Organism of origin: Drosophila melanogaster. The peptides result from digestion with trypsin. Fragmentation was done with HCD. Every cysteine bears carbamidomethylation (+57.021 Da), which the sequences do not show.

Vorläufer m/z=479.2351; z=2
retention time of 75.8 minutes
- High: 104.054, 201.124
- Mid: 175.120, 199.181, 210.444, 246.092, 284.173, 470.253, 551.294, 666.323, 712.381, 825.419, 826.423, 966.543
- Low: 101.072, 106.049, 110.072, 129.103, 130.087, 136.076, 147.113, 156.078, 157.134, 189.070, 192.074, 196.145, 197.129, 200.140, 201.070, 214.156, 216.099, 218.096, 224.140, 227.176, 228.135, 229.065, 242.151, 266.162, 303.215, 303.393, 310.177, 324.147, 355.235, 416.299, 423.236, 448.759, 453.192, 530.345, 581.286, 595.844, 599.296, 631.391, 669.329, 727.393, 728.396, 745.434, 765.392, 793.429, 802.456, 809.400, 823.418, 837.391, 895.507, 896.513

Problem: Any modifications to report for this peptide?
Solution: Nope.

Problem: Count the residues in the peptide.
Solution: 7 residues in total.

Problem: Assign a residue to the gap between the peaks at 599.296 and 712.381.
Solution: Peak-to-peak difference 113.085; matches leucine or isoleucine (L/I), residue mass 113.084.

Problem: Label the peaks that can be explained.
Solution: imm. M (104.054) | imm. H (110.072) | y1-H2O (129.103) | y1-NH3 (130.087) | y1 (147.113) | a2 (218.096) | b2-NH3 (229.065) | b2 (246.092) | y2-H2O (266.162) | y2 (284.173) | int. EWH (453.192) | y3 (470.253) | y4-H2O (581.286) | y4 (599.296) | y5 (712.381) | y6-NH3 (809.400) | y6 (826.423)

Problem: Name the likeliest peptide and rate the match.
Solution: MNLEWHK (confident, 99%)

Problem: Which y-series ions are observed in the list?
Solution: y1, y2, y3, y4, y5 and y6.

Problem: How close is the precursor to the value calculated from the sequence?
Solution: The error is +1.9 ppm relative to the theoretical m/z of 479.2342.

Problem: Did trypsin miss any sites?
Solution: Count: 0.

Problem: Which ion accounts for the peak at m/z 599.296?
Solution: At m/z 599.296: y4, corresponding to the last 4 residues (EWHK), charge 1+.